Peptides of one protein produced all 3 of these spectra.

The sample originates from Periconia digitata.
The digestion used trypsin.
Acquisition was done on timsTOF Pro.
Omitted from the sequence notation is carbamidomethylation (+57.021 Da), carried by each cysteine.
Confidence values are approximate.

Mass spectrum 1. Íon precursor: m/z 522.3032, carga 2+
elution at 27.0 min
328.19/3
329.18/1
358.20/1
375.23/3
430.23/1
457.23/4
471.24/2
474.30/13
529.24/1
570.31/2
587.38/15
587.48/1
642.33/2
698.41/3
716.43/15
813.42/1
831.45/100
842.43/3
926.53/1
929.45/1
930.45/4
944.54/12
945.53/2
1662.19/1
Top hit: VIDEIVLSR (prob. 99%)
Ions assigned:
| m/z | ion |
|---|---|
| 328.19 | b3 |
| 375.23 | y3 |
| 457.23 | b4 |
| 471.24 | IDEI internal |
| 474.30 | y4 |
| 570.31 | b5 |
| 587.38 | y5 |
| 698.41 | y6-H2O |
| 716.43 | y6 |
| 831.45 | y7 |
| 926.53 | y8-H2O |
| 944.54 | y8 |

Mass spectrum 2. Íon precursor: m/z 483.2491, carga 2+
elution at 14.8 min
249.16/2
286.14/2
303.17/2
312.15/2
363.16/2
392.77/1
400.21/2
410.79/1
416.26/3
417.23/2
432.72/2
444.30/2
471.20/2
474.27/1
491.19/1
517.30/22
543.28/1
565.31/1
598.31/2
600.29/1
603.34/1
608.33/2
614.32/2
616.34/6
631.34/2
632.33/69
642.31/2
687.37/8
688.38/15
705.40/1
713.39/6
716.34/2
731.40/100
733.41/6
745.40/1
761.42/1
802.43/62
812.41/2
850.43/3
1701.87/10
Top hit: YAVDTLQR (prob. 99%)
Ions assigned:
| m/z | ion |
|---|---|
| 303.17 | y2 |
| 416.26 | y3 |
| 517.30 | y4 |
| 614.32 | y5-H2O |
| 632.33 | y5 |
| 713.39 | y6-H2O |
| 731.40 | y6 |
| 802.43 | y7 |

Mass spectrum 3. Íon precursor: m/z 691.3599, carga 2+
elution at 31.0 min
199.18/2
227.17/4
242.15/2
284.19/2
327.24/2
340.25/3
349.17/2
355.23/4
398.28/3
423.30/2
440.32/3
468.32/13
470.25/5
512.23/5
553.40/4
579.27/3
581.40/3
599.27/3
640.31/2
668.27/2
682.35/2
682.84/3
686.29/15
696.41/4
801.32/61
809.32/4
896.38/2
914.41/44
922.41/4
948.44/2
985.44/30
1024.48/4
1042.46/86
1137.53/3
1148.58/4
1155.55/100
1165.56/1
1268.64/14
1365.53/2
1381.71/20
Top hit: LLLGAIDSSYDSK (prob. 99%)
Ions assigned:
| m/z | ion |
|---|---|
| 199.18 | a2 |
| 242.15 | LGA internal |
| 340.25 | b3 |
| 349.17 | y3 |
| 355.23 | LLGA internal |
| 440.32 | a5 |
| 468.32 | b5 |
| 512.23 | y4 |
| 553.40 | a6 |
| 581.40 | b6 |
| 599.27 | y5 |
| 682.35 | precursor-H2O++ |
| 682.84 | precursor-NH3++ |
| 686.29 | y6 |
| 801.32 | y7 |
| 896.38 | y8-H2O |
| 914.41 | y8 |
| 985.44 | y9 |
| 1042.46 | y10 |
| 1137.53 | y11-H2O |
| 1148.58 | b11 |
| 1155.55 | y11 |
| 1268.64 | y12 |
| 1381.71 | precursor |

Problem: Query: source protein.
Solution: VWFA domain-containing protein (PDIGIT_LOCUS14323, A0A9W4URR4).

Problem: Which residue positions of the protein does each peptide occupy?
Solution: VIDEIVLSR (386-394), YAVDTLQR (428-435), LLLGAIDSSYDSK (505-517).

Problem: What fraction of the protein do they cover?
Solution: The coverage comes to 30 of 622 residues, or 5%.